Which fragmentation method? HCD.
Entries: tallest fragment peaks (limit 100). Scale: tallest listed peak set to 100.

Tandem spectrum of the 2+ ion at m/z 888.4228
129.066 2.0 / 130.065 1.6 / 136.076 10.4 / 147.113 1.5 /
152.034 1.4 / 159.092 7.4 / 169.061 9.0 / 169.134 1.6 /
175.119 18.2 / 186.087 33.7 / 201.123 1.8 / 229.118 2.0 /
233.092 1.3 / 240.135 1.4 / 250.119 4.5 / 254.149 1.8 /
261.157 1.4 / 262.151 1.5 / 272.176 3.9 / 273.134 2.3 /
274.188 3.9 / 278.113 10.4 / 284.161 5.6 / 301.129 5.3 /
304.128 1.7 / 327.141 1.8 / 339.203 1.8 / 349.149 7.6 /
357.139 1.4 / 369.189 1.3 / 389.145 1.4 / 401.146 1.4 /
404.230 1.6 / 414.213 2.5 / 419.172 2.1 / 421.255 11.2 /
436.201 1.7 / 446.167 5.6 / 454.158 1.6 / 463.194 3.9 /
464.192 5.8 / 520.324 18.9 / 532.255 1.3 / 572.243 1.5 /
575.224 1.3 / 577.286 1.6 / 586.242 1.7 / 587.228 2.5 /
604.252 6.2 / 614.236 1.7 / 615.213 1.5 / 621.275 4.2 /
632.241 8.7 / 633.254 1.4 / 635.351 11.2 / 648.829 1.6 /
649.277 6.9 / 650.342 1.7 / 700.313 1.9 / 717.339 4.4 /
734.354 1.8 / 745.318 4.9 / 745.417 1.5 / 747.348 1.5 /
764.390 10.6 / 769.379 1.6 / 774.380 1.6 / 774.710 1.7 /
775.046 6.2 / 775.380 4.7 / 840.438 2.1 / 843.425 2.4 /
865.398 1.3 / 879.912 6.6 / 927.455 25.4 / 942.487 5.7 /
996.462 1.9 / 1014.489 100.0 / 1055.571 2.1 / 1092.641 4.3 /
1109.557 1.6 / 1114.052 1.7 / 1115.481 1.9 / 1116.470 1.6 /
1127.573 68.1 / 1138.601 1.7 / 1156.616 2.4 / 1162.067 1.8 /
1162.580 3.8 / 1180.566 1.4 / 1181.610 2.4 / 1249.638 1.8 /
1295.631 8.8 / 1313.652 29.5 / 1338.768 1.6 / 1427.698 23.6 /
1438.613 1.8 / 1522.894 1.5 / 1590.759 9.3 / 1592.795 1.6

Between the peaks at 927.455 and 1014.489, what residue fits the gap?
The spacing comes out at 87.034. That corresponds to serine (S), residue mass 87.032.

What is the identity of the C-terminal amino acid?
Arginine (R).

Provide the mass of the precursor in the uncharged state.
1774.831 Da, found by subtracting 1.00728 from the m/z and multiplying the difference by 2.

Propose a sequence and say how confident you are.
GQYNWLSYEDVFVR
Estimated confidence: 0.99
Next best: n/a

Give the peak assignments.
136.076: imm. Y; 159.092: imm. W; 169.061: b2-NH3; 175.119: y1; 186.087: b2; 201.123: internal LS; 250.119: internal YN-CO; 273.134: internal NW-CO; 274.188: y2; 278.113: internal YN; 301.129: internal NW; 349.149: b3; 404.230: y3-NH3; 414.213: internal NWL; 421.255: y3; 446.167: b4-NH3; 463.194: b4; 464.192: internal YNW; 520.324: y4; 621.275: a5; 632.241: b5-NH3; 635.351: y5; 649.277: b5; 764.390: y6; 879.912: precursor-NH3++; 927.455: y7; 1014.489: y8; 1109.557: y9-H2O; 1127.573: y9; 1295.631: y10-H2O; 1313.652: y10; 1427.698: y11; 1590.759: y12

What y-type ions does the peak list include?
y1, y2, y3, y4, y5, y6, y7, y8, y9, y10, y11 and y12.